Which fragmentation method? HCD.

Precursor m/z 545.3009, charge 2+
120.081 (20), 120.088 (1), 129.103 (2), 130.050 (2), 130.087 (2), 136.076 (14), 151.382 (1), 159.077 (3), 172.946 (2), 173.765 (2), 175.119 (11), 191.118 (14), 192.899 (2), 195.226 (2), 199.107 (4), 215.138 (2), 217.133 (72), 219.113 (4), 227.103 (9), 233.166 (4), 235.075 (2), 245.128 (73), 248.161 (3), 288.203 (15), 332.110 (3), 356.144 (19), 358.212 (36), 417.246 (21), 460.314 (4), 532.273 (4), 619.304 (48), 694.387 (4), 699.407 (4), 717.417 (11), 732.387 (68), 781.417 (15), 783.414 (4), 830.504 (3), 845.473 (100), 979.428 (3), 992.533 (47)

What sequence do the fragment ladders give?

The precursor is at m/z 545.3009, its charge is 2+, and its neutral mass is 1088.587 Da.

In the y series, reading runs from the C-terminus and begins at water plus a proton (19.018):
y1 175.119: +156.101 = R
y2 288.203: +113.084 = L/I
y3 417.246: +129.043 = E
y4 532.273: +115.027 = D
y5 619.304: +87.031 = S
y6 732.387: +113.083 = L/I
y7 845.473: +113.086 = L/I
y8 992.533: +147.060 = F
Beyond the last y ion, up to the whole peptide (MH+): 97.06 = P

The b series goes from the N-terminus, and its starting value is a proton (1.007):
b2 245.128: +244.121 = a gap consistent with F + P, or L/I + M
b3 358.212: +113.084 = L/I

For the matched peptide, PFLISDELR, the calculated mass is 1088.587 Da. These steps cannot tell L from I.

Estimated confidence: confident, 99%
Labelled peaks: y1 (175.119) | y2 (288.203) | y3 (417.246) | y4 (532.273) | y5 (619.304) | y6 (732.387) | y7 (845.473) | y8 (992.533) | b2 (245.128) | b3 (358.212) | a2 (217.133) | SDE internal (332.110) | imm(F) (120.081)